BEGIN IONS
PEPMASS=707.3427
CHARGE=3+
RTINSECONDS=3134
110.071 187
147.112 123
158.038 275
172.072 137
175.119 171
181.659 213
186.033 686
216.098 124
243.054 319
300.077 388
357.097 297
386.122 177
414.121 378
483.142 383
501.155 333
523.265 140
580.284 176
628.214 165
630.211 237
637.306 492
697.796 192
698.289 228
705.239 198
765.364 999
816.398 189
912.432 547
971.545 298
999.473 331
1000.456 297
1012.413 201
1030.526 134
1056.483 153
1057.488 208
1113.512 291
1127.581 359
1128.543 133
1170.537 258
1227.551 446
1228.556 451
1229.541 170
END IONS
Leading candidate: SQC(+57.02)HDLAAEHPDKLEELK (very likely)
PTMs: carbamidomethylation on C3
Elemental formula: C89H142N26O32S
Theoretical neutral mass: 2119.0004 Da
Precursor mass error: +2.8 ppm
Bonds covered: 5 of 17
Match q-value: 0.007
From protein: Possible arylsulfatase AtsA (Aryl-sulfate sulphohydrolase) (Arylsulphatase) (atsA, P95059)
Position in protein: 547-564
Observed mass: 2119.006 Da
Labelled peaks:
110.071	imm H
147.112	y1
216.098	b2
628.214	b5
971.545	y8
1012.413	b9

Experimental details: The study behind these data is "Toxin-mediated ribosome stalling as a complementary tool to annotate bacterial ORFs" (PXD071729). This sample is of Mycobacterium tuberculosis H37Rv origin. Protein digestion was performed with trypsin. Measured on Orbitrap Eclipse.